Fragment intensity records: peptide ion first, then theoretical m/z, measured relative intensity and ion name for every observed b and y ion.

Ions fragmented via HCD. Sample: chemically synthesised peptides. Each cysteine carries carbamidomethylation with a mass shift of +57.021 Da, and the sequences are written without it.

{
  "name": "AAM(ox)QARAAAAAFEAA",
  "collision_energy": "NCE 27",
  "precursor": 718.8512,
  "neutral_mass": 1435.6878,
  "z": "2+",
  "msms": [[143.081, 2, "b2"], [161.092, 11, "y2"], [290.135, 7, "y3"], [394.198, 6, "b8^2"], [418.175, 2, "b4"], [429.716, 30, "b9^2"], [437.203, 9, "y4"], [465.235, 88, "b10^2"], [489.213, 2, "b5"], [500.753, 100, "b11^2"], [508.240, 3, "y5"], [574.296, 34, "y12^2"], [579.277, 2, "y6"], [638.809, 33, "b13^2"], [645.314, 4, "b6"], [674.327, 5, "b14^2"], [716.351, 4, "b7"], [787.388, 14, "b8"], [858.425, 23, "b9"], [929.462, 37, "b10"], [1000.499, 71, "b11"], [1147.585, 23, "y12"], [1276.610, 7, "b13"]]
}

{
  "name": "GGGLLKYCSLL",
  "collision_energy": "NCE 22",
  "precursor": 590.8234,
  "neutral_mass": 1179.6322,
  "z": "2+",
  "msms": [[132.102, 34, "y1"], [172.072, 3, "b3"], [245.186, 28, "y2"], [285.156, 27, "b4"], [332.218, 8, "y3"], [398.240, 28, "b5"], [425.218, 5, "b8^2"], [468.734, 29, "b9^2"], [492.249, 4, "y4"], [505.291, 2, "y8^2"], [525.276, 40, "b10^2"], [526.335, 7, "b6"], [533.802, 3, "y9^2"], [655.312, 8, "y5"], [689.398, 8, "b7"], [783.407, 36, "y6"], [849.429, 19, "b8"], [896.491, 49, "y7"], [936.461, 100, "b9"], [1049.545, 63, "b10"], [1066.597, 1, "y9"]]
}

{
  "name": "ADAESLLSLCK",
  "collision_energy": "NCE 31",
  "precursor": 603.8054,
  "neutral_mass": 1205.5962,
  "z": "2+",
  "msms": [[147.113, 21, "y1"], [187.071, 58, "b2"], [258.108, 42, "b3"], [307.143, 53, "y2"], [387.151, 9, "b4"], [420.228, 23, "y3"], [474.183, 4, "b5"], [507.260, 77, "y4"], [587.267, 5, "b6"], [620.344, 66, "y5"], [700.351, 2, "b7"], [733.428, 32, "y6"], [820.460, 100, "y7"], [949.502, 33, "y8"], [1020.539, 29, "y9"], [1060.498, 1, "b10"], [1135.566, 6, "y10"]]
}

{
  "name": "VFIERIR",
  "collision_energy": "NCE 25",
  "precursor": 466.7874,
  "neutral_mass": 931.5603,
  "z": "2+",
  "msms": [[175.119, 99, "y1"], [247.144, 100, "b2"], [287.177, 3, "y4^2"], [288.203, 15, "y2"], [343.719, 43, "y5^2"], [360.228, 18, "b3"], [417.253, 84, "y6^2"], [444.304, 41, "y3"], [489.271, 9, "b4"], [573.347, 26, "y4"], [645.372, 51, "b5"], [686.431, 72, "y5"], [758.456, 66, "b6"], [833.499, 22, "y6"]]
}

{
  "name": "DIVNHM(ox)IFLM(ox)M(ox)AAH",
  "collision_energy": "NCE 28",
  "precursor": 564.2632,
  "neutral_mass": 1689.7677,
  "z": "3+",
  "msms": [[156.077, 57, "y1"], [227.114, 17, "y2"], [229.118, 73, "b2"], [296.615, 9, "y5^2"], [298.151, 9, "y3"], [328.187, 7, "b3"], [353.157, 23, "y6^2"], [363.666, 10, "b6^2"], [420.208, 9, "b7^2"], [426.691, 13, "y7^2"], [445.186, 25, "y4"], [493.742, 9, "b8^2"], [550.284, 4, "b9^2"], [579.289, 5, "b5"], [592.222, 59, "y5"], [623.802, 3, "b10^2"], [625.280, 35, "y10^2"], [682.301, 33, "y11^2"], [705.306, 70, "y6"], [726.324, 28, "b6"], [731.836, 100, "y12^2"], [732.838, 25, "b12^2"], [788.378, 17, "y13^2"], [839.408, 52, "b7"], [852.374, 29, "y7"], [965.458, 7, "y8"], [986.476, 30, "b8"], [1099.560, 7, "b9"], [1112.494, 6, "y9"]]
}

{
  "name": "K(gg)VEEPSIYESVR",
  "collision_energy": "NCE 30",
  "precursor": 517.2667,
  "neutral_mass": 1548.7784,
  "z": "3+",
  "msms": [[175.119, 7, "y1"], [274.187, 3, "y2"], [327.166, 11, "y5^2"], [342.214, 5, "b2"], [349.179, 2, "b5^2"], [361.219, 26, "y3"], [392.695, 2, "b6^2"], [471.256, 5, "b3"], [475.751, 3, "y8^2"], [490.262, 48, "y4"], [600.299, 26, "b4"], [653.325, 100, "y5"], [654.328, 26, "y11^2"], [784.384, 31, "b6"], [853.441, 6, "y7"], [897.468, 16, "b7"], [950.494, 2, "y8"]]
}

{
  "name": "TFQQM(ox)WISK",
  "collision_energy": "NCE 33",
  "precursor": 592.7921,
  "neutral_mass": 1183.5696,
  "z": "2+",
  "msms": [[147.113, 58, "y1"], [234.145, 100, "y2"], [249.123, 37, "b2"], [347.229, 31, "y3"], [377.182, 7, "b3"], [468.734, 9, "y7^2"], [505.241, 8, "b4"], [533.308, 38, "y4"], [680.344, 37, "y5"], [808.402, 66, "y6"], [936.461, 63, "y7"], [1083.529, 6, "y8"]]
}

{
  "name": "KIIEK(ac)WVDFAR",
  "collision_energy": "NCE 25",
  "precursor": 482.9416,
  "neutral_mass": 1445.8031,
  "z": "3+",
  "msms": [[175.119, 3, "y1"], [242.186, 2, "b2"], [246.156, 3, "y2"], [254.629, 1, "y4^2"], [304.164, 6, "y5^2"], [327.713, 5, "b5^2"], [355.270, 6, "b3"], [393.224, 20, "y3"], [397.203, 2, "y6^2"], [420.753, 13, "b6^2"], [470.287, 2, "b7^2"], [484.313, 5, "b4"], [508.251, 100, "y4"], [546.777, 1, "y8^2"], [607.320, 48, "y5"], [654.419, 36, "b5"], [793.399, 13, "y6"], [840.498, 37, "b6"], [939.566, 1, "b7"]]
}